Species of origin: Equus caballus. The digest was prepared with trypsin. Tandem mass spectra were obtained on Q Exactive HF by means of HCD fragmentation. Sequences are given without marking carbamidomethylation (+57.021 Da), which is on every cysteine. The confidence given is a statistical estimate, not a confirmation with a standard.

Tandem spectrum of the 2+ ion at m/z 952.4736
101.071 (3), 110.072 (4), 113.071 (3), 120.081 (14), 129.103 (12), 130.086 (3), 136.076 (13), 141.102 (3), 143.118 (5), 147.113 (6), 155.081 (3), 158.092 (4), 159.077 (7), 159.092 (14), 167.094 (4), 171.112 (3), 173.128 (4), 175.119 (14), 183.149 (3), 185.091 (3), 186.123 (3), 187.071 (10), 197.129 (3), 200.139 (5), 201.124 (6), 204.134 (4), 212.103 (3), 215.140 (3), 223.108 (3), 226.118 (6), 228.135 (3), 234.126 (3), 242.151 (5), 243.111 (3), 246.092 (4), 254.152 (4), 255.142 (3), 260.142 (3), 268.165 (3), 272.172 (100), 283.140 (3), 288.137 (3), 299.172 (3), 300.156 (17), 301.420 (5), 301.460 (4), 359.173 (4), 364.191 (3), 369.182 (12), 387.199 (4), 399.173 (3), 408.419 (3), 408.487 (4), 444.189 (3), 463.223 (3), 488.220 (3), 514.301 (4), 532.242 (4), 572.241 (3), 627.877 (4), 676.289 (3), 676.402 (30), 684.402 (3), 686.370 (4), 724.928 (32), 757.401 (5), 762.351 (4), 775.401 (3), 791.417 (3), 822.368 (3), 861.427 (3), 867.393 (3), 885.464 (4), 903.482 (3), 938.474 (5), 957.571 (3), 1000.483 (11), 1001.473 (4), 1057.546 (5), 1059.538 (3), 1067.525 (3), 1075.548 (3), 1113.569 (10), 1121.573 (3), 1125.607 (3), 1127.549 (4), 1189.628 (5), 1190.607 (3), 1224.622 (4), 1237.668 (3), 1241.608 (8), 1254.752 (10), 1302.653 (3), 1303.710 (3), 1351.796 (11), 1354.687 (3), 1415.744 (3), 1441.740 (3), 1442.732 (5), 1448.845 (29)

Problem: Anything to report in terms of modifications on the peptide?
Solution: No, nothing to report.

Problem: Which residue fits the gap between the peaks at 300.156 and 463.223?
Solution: With a residue mass of 163.063, tyrosine (Y) matches the gap of 163.067.

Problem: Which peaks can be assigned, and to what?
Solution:
- 175.119: y1 +R
- 272.172: y2 +P
- 387.199: y3 +D
- 686.370: y5 +WL
- 757.401: y6 +A
- 885.464: y7 +Q
- 1000.483: y8 +D
- 1113.569: y9 +L
- 1441.740: y12 +SLQ
- 187.071: b2 +DA
- 300.156: b3 +L
- 463.223: b4 +Y
- 158.092: y1-NH3
- 255.142: y2-NH3
- 532.242: b5-H2O
- 159.077: a2
- 173.128: internal SL-CO
- 201.124: internal SL
- 242.151: internal LQ
- 101.071: Q immonium
- 136.076: Y immonium
- 159.092: W immonium
- 1442.732: y12 M+1

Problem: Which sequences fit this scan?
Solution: DALYSLQLDQAWLDPR
Probability: 0.90